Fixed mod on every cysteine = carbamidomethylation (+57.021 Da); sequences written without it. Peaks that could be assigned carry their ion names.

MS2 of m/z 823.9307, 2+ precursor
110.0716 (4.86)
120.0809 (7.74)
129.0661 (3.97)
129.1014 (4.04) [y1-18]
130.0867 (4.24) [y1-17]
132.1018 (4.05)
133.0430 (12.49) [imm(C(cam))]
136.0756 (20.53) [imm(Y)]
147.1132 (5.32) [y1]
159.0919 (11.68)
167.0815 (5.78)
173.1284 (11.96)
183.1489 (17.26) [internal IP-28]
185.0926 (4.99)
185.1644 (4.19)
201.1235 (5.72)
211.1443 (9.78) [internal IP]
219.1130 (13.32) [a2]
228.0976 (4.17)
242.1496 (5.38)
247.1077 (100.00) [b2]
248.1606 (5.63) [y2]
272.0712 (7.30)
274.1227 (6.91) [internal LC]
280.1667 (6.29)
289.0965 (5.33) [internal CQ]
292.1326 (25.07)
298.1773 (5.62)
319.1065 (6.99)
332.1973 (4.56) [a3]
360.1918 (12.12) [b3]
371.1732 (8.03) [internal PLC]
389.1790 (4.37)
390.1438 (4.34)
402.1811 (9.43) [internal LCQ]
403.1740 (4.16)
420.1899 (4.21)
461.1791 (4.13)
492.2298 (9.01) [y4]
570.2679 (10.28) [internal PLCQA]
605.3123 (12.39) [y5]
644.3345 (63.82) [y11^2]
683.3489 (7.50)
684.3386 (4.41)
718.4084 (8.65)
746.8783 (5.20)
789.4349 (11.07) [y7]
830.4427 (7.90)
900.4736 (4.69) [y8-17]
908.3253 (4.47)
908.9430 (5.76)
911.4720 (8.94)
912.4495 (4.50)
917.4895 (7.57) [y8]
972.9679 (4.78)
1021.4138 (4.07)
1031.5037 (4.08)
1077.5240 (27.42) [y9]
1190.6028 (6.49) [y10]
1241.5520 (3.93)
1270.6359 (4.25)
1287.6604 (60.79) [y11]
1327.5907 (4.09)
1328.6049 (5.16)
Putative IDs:
1. (+26)-YGIPLCQAILDETK (0.85)
Precursor error: +5.0 ppm | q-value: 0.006 | Species: Rattus norvegicus | Residues whose order the peaks leave open: Y1-G2, A8-I9, D11-E12

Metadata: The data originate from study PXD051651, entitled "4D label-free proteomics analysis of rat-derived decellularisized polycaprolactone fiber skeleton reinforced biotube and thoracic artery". The sample originates from Rattus norvegicus. Recorded for this sample: material: decellularized polycaprolactone fiber reinforced biotube. The proteins underwent trypsin digestion. Acquisition details: instrument Orbitrap Fusion, fragmentation HCD.